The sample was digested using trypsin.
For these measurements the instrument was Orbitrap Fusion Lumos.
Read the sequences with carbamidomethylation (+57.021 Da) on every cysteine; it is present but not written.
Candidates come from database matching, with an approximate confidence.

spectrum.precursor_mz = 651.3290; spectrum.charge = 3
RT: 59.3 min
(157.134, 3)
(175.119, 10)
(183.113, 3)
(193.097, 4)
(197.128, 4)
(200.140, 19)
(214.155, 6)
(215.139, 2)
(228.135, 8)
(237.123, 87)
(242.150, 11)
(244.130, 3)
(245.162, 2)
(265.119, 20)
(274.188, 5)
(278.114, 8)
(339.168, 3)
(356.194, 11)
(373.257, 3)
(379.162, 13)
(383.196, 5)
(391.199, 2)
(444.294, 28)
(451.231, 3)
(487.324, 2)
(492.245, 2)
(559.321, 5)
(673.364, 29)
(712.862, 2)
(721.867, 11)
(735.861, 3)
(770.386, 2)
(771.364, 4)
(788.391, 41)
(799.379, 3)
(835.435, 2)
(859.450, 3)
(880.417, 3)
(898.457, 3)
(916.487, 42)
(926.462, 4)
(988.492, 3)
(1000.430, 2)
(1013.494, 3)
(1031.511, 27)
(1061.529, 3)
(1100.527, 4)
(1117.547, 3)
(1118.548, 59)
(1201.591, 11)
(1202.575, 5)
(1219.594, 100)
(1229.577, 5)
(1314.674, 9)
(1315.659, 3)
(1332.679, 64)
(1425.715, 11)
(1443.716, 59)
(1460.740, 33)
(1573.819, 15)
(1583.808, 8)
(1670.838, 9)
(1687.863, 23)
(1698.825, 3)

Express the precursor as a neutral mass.
1950.965 Da, from (m/z − 1.00728) × 3.

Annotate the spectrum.
y1 +R at 175.119 | y2 +V at 274.188 | y3 +V at 373.257 | y4 +A at 444.294 | y5 +D at 559.321 | y6 +N at 673.364 | y7 +D at 788.391 | y8 +K at 916.487 | y9 +D at 1031.511 | y10 +S at 1118.548 | y11 +T at 1219.594 | y12 +L at 1332.679 | y13 +Q at 1460.740 | y14 +I at 1573.819 | y15 +N at 1687.863 | b2 +TY at 265.119 | b3 +N at 379.162 | b4 +I at 492.245 | y7-H2O at 770.386 | y7-NH3 at 771.364 | y9-H2O at 1013.494 | y10-H2O at 1100.527 | y11-H2O at 1201.591 | y11-NH3 at 1202.575 | y12-H2O at 1314.674 | y12-NH3 at 1315.659 | y13-NH3 at 1443.716 | y13-H2O^2 at 721.867 | y15-NH3 at 1670.838 | y15-H2O^2 at 835.435 | a2 at 237.123 | int LT-H2O at 197.128 | int NI-CO at 200.140 | int IQ-CO at 214.155 | int LT at 215.139 | int NI at 228.135 | int IQ at 242.150 | int DK at 244.130 | int YN at 278.114 | int NIQ at 356.194 | int YNI at 391.199

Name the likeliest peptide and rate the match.
* TYNIQLTSDKDNDAVVR, high

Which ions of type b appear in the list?
b2, b3 and b4.